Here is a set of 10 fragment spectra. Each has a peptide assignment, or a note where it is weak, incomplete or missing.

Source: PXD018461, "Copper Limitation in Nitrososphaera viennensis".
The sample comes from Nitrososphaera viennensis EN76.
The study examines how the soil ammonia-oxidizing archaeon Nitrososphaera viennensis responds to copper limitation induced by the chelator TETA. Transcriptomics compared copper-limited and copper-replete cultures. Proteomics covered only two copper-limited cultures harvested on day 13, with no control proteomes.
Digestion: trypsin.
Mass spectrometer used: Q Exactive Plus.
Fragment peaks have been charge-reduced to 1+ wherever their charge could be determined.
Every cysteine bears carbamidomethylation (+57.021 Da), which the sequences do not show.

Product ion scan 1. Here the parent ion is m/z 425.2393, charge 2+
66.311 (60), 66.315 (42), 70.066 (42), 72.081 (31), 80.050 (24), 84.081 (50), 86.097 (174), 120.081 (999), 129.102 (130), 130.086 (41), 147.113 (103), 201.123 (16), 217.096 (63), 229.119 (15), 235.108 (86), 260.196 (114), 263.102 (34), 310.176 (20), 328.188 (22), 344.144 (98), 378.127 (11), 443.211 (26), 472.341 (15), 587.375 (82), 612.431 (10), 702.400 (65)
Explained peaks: 120.081 (immonium F), 86.097 (immonium L/I), 129.102 (y1-H2O), 260.196 (y2), 147.113 (y1), 344.144 (int DDL), 235.108 (a2), 587.375 (y5), 702.400 (y6), 84.081 (immonium K-NH3), 130.086 (y1-NH3), 263.102 (b2), 72.081 (immonium V), 443.211 (int DDLV), 328.188 (int DLV), 201.123 (int DL-CO), 229.119 (int DL), 472.341 (y4), 378.127 (b3)
Proposed sequence: FDDLVLK
Estimated probability: 99%

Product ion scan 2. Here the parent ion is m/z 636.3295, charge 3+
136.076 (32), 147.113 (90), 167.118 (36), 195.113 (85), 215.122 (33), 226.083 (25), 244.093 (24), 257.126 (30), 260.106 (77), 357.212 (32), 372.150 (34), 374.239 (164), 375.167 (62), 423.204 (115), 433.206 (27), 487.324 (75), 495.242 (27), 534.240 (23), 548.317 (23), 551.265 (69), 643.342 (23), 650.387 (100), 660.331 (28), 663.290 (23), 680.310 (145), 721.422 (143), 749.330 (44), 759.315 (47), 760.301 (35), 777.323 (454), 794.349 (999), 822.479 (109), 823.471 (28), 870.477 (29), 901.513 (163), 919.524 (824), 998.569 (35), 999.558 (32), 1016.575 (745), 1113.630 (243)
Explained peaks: 794.349 (b6), 919.524 (y8), 1016.575 (y9), 777.323 (b6-NH3), 1113.630 (y10), 374.239 (y3), 901.513 (y8-H2O), 680.310 (b5), 721.422 (y6), 423.204 (b3), 822.479 (y7), 650.387 (y5), 147.113 (y1), 195.113 (int PP), 260.106 (int MQ), 487.324 (y4), 551.265 (b4), 167.118 (int PP-CO), 998.569 (y9-H2O), 372.150 (int QEN), 357.212 (y3-NH3), 999.558 (y9-NH3), 136.076 (immonium Y), 660.331 (int PTAYLN), 433.206 (int PTAY), 226.083 (int EN-H2O), 244.093 (int EN), 643.342 (int PPTAYL), 548.317 (y10-H2O 2+), 534.240 (b4-NH3)
Proposed sequence: KYMQENPPPTAYLNLK
Estimated probability: 99%

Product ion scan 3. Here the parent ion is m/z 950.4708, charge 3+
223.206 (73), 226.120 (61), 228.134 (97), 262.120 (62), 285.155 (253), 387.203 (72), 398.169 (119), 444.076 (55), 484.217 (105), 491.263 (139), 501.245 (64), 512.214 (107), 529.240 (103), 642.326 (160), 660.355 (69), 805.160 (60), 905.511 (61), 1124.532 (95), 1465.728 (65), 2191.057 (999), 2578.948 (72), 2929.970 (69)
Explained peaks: 2191.057 (y19), 285.155 (b3), 642.326 (b6-NH3), 491.263 (y4), 398.169 (int PQGD), 529.240 (b5-NH3), 228.134 (int LN), 1124.532 (y9), 1465.728 (y12), 262.120 (int NF), 226.120 (int PQ)
Proposed sequence: GLNFNLPQGDSQIVEIMKQMDCAIK
Estimated probability: 60%
Runners-up: other (40%)

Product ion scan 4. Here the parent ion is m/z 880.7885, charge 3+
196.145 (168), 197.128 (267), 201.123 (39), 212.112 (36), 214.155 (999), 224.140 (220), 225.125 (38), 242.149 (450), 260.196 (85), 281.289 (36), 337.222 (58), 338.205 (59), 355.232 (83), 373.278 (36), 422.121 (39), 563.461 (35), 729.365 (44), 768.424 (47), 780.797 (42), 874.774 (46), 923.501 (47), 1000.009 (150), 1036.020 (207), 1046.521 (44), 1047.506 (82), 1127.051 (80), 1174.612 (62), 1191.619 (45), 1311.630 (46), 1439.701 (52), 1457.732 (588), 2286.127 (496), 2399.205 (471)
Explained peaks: 214.155 (a2), 1457.732 (y12), 2286.127 (y20), 2399.205 (y21), 242.149 (b2), 224.140 (b2-H2O), 1000.009 (y17 2+), 260.196 (y2), 355.232 (b3), 1174.612 (y9), 338.205 (b3-NH3), 337.222 (b3-H2O), 1439.701 (y12-H2O), 768.424 (y6), 874.774 (precursor-H2O 3+), 1046.521 (y8), 729.365 (y12 2+), 201.123 (int IS), 225.125 (b2-NH3), 373.278 (y3)
Proposed sequence: QIISEAGLENKPADKYDEHELIK
Estimated probability: 90%

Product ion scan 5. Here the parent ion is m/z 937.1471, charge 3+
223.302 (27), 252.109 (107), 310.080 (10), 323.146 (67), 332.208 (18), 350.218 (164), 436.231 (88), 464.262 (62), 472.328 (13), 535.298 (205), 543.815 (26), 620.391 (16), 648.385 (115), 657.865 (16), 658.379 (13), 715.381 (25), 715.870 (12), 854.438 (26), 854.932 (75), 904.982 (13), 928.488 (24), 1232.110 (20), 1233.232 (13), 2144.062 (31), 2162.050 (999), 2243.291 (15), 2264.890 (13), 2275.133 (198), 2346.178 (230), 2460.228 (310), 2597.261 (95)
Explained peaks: 2162.050 (y18), 2460.228 (y21), 2346.178 (y20), 535.298 (b5), 2275.133 (y19), 350.218 (b3), 648.385 (b6), 252.109 (int HN), 2597.261 (y22), 436.231 (int HNAL), 323.146 (int HNA), 464.262 (b4), 2144.062 (y18-H2O), 854.438 (y14 2+), 543.815 (y9 2+), 715.381 (y12 2+), 332.208 (b3-H2O), 620.391 (a6), 657.865 (y11 2+)
Proposed sequence: LVHNALPELDYDDIDLSTRFLGHR
Estimated probability: 90%

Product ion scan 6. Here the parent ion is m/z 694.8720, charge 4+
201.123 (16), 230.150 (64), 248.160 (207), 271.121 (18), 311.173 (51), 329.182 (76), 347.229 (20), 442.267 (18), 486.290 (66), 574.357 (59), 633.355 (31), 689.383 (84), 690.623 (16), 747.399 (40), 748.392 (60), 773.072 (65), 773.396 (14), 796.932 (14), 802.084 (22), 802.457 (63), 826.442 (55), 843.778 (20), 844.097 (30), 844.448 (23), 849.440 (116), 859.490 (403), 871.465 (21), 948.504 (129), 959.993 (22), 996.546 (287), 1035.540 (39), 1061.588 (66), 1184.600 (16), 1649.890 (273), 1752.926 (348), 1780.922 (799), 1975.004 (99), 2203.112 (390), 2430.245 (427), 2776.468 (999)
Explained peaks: 2776.468 (precursor), 1780.922 (b15), 2430.245 (b21), 859.490 (y8), 2203.112 (b19), 1752.926 (a15), 996.546 (y9), 1649.890 (b14), 248.160 (y2), 1975.004 (b17), 689.383 (y6), 230.150 (y2-H2O), 802.457 (y7), 574.357 (y5), 747.399 (b12 2+), 1035.540 (b8), 633.355 (y17 3+), 871.465 (y16 2+), 843.778 (b22 3+), 347.229 (y3), 271.121 (b2-NH3), 690.623 (precursor-NH3 4+), 201.123 (int VT), 1184.600 (y11), 796.932 (b13 2+)
Proposed sequence: MRESVYIRPLTFVGMHGIDLNVTK
Estimated probability: 99%

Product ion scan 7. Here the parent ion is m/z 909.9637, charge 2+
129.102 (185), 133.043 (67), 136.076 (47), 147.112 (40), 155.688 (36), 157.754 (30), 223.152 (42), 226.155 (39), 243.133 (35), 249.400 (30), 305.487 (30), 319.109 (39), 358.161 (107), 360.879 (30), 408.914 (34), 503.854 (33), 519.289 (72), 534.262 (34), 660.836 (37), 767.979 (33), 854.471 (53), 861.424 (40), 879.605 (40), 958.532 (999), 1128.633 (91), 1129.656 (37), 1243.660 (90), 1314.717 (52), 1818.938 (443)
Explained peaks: 958.532 (y9), 358.161 (b3), 1128.633 (y11), 1243.660 (y12), 519.289 (y5), 1314.717 (y13), 226.155 (int PK), 243.133 (b2)
Proposed sequence: IEDFADGLPKVDGSSIR
Estimated probability: 90%

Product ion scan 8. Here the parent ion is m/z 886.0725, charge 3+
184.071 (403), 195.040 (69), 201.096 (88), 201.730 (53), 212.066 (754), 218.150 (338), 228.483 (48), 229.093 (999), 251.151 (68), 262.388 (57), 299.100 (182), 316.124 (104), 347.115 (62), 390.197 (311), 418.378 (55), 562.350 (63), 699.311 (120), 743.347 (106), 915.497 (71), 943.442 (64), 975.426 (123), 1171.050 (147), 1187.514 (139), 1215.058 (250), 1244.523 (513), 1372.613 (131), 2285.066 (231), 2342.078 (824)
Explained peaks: 229.093 (b2), 212.066 (b2-NH3), 1244.523 (y12), 218.150 (y2), 390.197 (y4), 299.100 (b3-NH3), 1171.050 (y23 2+), 1187.514 (y11), 1372.613 (y13), 975.426 (y9), 699.311 (y7), 743.347 (y14 2+), 316.124 (b3), 201.096 (a2), 251.151 (int HL)
Proposed sequence: NNSGGGDAVYVHLKGPDEFGHDGDAK
Estimated probability: 90%

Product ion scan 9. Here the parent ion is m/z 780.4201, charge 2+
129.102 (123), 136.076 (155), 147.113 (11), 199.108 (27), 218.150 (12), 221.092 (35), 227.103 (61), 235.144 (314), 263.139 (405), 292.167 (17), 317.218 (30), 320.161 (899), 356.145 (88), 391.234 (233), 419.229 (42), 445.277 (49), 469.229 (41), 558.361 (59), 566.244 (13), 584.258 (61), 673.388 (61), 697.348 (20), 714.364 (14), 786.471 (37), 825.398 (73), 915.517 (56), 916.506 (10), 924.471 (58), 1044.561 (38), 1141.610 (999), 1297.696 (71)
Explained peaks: 1141.610 (y10), 320.161 (b3), 263.139 (b2), 235.144 (a2), 391.234 (a4), 136.076 (immonium Y), 129.102 (y1-H2O), 356.145 (int PEE), 1297.696 (y12), 227.103 (int PE), 673.388 (y6), 584.258 (int PEEID), 558.361 (y5), 915.517 (y8), 445.277 (y4), 419.229 (b4), 469.229 (int PEEI), 1044.561 (y9), 786.471 (y7), 221.092 (int YG), 317.218 (y3), 199.108 (int PE-CO), 292.167 (a3), 218.150 (y2), 147.113 (y1)
Proposed sequence: VYGVPEEIDLQVAK
Estimated probability: 99%

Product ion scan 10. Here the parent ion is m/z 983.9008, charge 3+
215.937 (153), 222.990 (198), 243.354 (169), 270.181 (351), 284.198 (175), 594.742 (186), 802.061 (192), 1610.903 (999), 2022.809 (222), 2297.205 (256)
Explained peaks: 1610.903 (y15), 270.181 (b3), 284.198 (int GII)
Proposed sequence: LVGIISASDVIAVTPDLVDVVSEKAGIIR
Estimated probability: 60%
Runners-up: other (40%)